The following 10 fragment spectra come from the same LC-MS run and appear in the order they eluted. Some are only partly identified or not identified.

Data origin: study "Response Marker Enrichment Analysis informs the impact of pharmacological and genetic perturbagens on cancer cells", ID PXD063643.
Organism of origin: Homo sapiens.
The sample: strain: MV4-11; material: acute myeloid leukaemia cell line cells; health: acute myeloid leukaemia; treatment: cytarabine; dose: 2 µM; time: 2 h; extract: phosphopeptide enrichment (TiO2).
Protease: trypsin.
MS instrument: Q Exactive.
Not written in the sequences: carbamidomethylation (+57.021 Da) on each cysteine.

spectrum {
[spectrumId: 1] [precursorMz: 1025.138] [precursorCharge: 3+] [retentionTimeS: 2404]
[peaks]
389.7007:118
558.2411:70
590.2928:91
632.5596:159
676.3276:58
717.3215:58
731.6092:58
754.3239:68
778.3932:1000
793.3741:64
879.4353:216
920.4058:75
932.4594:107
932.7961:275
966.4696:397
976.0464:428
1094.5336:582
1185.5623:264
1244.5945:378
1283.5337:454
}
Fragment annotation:
y8	778.39
y11	1094.53
b11	1283.53
y10	966.47
y25²⁺	1244.59
y28³⁺ isotope	932.80
b11-H3PO4	1185.56
y9	879.44
y8²⁺	389.70
y28³⁺	932.46
y14²⁺	676.33
Peptide candidates:
  (-17.03)-QS(+79.97)PPLPGREEEPGLGDSGIQSTPGSGHAPR (0.60)
Observed mass: 3072.392 Da

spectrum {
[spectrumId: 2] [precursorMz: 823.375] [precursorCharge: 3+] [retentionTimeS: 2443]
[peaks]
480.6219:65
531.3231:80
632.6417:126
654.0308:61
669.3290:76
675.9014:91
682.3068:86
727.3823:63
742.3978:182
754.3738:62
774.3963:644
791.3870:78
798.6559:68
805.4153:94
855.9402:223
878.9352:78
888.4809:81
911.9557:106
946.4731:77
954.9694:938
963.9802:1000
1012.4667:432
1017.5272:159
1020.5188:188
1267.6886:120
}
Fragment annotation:
y17-H3PO4²⁺	963.98
y15-H3PO4²⁺	855.94
y18-H3PO4²⁺	1020.52
y8	1017.53
y10	1267.69
y14-H3PO4²⁺	805.42
y7	888.48
y4	531.32
y11-NH3²⁺	669.33
y12²⁺	727.38
Peptide candidates:
  GSDALSETSS(+79.97)VSHIEDLEKVER (0.45)
  GSDALSETS(+79.97)SVSHIEDLEKVER (0.30)
  GSDALSETSSVS(+79.97)HIEDLEKVER (0.10)
Organism: Homo sapiens
Observed mass: 2467.103 Da

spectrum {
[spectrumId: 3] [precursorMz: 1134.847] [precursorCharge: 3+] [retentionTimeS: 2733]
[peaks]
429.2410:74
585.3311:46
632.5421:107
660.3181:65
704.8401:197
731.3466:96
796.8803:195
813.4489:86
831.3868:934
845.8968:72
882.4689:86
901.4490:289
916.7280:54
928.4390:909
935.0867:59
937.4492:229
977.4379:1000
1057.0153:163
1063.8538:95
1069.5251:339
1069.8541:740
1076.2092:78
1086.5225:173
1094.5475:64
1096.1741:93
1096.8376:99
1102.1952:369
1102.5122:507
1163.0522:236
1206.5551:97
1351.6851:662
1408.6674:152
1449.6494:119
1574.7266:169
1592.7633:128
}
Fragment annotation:
y20²⁺	977.44
y18-H3PO4²⁺	831.39
y20-H3PO4²⁺	928.44
b14-H3PO4	1351.69
p-H3PO4³⁺	1102.20
y12-H2O	1069.53
y11	901.45
y25-H3PO4²⁺	1163.05
y15²⁺	704.84
y17²⁺	796.88
y17-H2O	1574.73
y23-H3PO4²⁺	1057.02
y15	1408.67
y17	1592.76
b14	1449.65
y13-H2O	1206.56
y9	731.35
b8	813.45
b9-H3PO4	882.47
b4	429.24
y8	660.32
b11-H3PO4	1094.55
b6	585.33
Peptide candidates:
  KKGDGVLDS(+79.97)PDSGLPPS(+79.97)PSPSHWGLAAGGGGGER (0.90)
Mods: phosphorylation on S9 and phosphorylation on S17
Calculated monoisotopic mass: 3401.5079 Da
Organism: Homo sapiens
Observed mass: 3401.519 Da

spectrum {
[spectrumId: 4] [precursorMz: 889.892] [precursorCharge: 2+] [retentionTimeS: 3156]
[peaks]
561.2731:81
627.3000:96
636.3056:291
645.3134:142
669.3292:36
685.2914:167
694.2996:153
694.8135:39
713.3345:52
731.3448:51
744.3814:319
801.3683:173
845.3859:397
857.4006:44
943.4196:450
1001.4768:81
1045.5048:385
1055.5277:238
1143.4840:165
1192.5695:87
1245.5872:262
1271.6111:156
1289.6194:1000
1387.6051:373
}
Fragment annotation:
y12-H3PO4	1289.62
y8-H3PO4	845.39
y10-H3PO4	1045.50
y12	1387.61
b5	636.31
y10	1143.48
y12²⁺	694.30
y12-H3PO4²⁺	645.31
y11-H3PO4	1192.57
y5	561.27
y7-H3PO4	731.34
Peptide candidates:
  DLYPFTVNTS(+79.97)NQGSR (0.45)
  DLYPFTVNT(+79.97)SNQGSR (0.35)
  DLYPFTVNTSNQGS(+79.97)R (0.05)
Organism: Homo sapiens
Observed mass: 1777.769 Da

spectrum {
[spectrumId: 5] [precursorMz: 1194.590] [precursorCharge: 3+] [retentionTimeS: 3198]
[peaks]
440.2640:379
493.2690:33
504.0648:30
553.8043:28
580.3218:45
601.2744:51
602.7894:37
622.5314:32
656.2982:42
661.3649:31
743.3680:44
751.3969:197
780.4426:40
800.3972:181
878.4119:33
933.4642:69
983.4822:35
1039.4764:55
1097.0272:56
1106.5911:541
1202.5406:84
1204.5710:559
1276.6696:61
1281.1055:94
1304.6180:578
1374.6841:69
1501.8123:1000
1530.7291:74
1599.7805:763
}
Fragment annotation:
y15-H3PO4	1501.81
y15	1599.78
b13	1304.62
y11	1204.57
y11-H3PO4	1106.59
y4	440.26
y15-H3PO4²⁺	751.40
y15²⁺	800.40
y13	1374.68
b19-H2O²⁺	933.46
b10	1039.48
y6-H3PO4	580.32
y14-NH3²⁺	743.37
y8-H3PO4	780.44
y11²⁺	602.79
b20-NH3²⁺	983.48
y8	878.41
y11-H3PO4²⁺	553.80
Peptide candidates:
  VSGEEELHTGPPAPQGPLSVPQGLPTQSLAS(+79.97)PPAR (0.55)
Observed mass: 3580.748 Da

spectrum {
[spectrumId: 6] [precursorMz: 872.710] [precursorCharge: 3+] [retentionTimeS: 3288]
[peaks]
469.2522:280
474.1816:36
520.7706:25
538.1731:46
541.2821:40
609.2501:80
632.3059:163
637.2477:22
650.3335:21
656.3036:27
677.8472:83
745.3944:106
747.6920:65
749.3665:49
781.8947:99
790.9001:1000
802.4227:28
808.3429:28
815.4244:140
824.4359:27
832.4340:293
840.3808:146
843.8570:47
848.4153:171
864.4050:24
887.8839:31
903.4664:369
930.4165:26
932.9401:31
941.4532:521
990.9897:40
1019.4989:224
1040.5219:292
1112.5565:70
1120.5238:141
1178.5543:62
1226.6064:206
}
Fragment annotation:
y14-H3PO4²⁺	790.90
y16-H3PO4²⁺	941.45
y9-H3PO4	903.47
y8-H3PO4	832.43
y10-H3PO4	1040.52
y5-H3PO4	469.25
y18-H3PO4²⁺	1019.50
y11-H3PO4	1226.61
y15-H3PO4²⁺	848.42
y6-H3PO4	632.31
y20-H3PO4²⁺	1120.52
y7-H3PO4	745.39
y12-H3PO4²⁺	677.85
a6	609.25
PEKWHA internal	749.37
b14²⁺	843.86
b5	538.17
y17-H3PO4²⁺	990.99
b13²⁺	808.34
y8	930.42
y10-H3PO4²⁺	520.77
b6	637.25
Peptide candidates:
  YDSDGVWDPEKWHASLYPAS(+79.97)GR (0.99)
Mods: phosphorylation on S20
Calculated monoisotopic mass: 2615.1118 Da
Organism: Homo sapiens
Observed mass: 2615.108 Da

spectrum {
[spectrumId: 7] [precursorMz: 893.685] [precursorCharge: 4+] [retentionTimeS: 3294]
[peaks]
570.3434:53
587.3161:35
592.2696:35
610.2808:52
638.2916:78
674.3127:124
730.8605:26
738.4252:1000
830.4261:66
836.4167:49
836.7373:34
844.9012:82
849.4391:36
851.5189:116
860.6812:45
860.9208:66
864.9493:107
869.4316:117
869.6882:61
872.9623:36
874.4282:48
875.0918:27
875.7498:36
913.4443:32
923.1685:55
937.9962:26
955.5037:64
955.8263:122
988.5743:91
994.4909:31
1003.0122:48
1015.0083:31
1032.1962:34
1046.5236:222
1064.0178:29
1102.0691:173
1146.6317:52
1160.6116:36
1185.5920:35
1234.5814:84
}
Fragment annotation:
y8	738.43
y22²⁺	1102.07
y9	851.52
y10	988.57
y27³⁺	955.50
y6	570.34
y12	1146.63
b6-H3PO4	610.28
y20²⁺	1003.01
y18²⁺	872.96
y20-NH3²⁺	994.49
Peptide candidates:
  SS(+79.97)PQLDPLRKS(+79.97)PTMEQAVQTASAHLPAPAAVGR (0.50)
  S(+79.97)SPQLDPLRKS(+79.97)PTMEQAVQTASAHLPAPAAVGR (0.35)
Organism: Homo sapiens
Observed mass: 3570.711 Da

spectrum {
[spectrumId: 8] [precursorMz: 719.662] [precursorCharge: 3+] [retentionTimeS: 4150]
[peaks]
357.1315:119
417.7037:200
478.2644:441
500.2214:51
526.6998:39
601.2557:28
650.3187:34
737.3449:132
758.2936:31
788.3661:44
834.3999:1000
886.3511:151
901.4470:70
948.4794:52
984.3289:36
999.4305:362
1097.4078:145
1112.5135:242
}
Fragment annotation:
y8	834.40
y4	478.26
b10-H3PO4	999.43
b11-H3PO4	1112.51
y8²⁺	417.70
b9-H3PO4	886.35
b10	1097.41
y7	737.34
b10-H3PO4²⁺	500.22
b9	984.33
y6	650.32
b7-H3PO4	758.29
Peptide candidates:
  GS(+79.97)VHS(+79.97)LDAGLLLPSGDPFSK (0.90)
Mods: phosphorylation on S2 and phosphorylation on S5
Calculated monoisotopic mass: 2155.9592 Da
Organism: Homo sapiens
Observed mass: 2155.964 Da

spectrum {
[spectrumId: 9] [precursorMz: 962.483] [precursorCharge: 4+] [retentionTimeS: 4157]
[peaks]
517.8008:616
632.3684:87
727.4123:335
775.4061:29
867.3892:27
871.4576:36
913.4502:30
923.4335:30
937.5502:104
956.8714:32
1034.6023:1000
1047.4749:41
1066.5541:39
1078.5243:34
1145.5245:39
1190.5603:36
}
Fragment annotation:
y11	1034.60
y11²⁺	517.80
y8	727.41
y10	937.55
b10-H3PO4	1047.47
b17²⁺	923.43
b8	867.39
Peptide candidates:
  FTSSQTQSPT(+79.97)PPKPPSPSFELGLSSFPPLPGAAGNLK (0.20)
  FTSSQTQSPTPPKPPS(+79.97)PSFELGLSSFPPLPGAAGNLK (0.20)
Observed mass: 3845.903 Da

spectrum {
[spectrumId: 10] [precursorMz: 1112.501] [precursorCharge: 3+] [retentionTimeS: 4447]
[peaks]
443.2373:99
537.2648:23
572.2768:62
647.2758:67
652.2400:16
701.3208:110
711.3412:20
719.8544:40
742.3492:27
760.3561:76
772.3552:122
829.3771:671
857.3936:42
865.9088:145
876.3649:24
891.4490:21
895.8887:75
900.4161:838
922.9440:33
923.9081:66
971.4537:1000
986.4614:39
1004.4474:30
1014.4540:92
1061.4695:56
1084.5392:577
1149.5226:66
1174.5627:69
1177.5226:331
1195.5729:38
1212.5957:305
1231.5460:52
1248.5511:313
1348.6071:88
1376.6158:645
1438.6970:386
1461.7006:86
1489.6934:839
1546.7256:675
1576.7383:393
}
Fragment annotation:
y11	971.45
b13	1489.69
y10	900.42
b14	1546.73
y9	829.38
b12	1376.62
y12	1084.54
y15	1438.70
b10	1177.52
b11	1248.55
y13	1212.60
b16²⁺	865.91
y8	772.36
y7	701.32
y5	443.24
b9	1014.45
y29-H3PO4²⁺	1461.70
a10	1149.52
y19²⁺	923.91
y6	572.28
b16-NH3²⁺	857.39
y15²⁺	719.85
a9	986.46
y13-NH3	1195.57
y15-NH3²⁺	711.34
Peptide candidates:
  DSLGDFIEHYAQLGPSS(+79.97)PEQLAAGAEEGGGPR (0.95)
Mods: phosphorylation on S17
Calculated monoisotopic mass: 3334.4779 Da
Organism: Homo sapiens
Observed mass: 3334.481 Da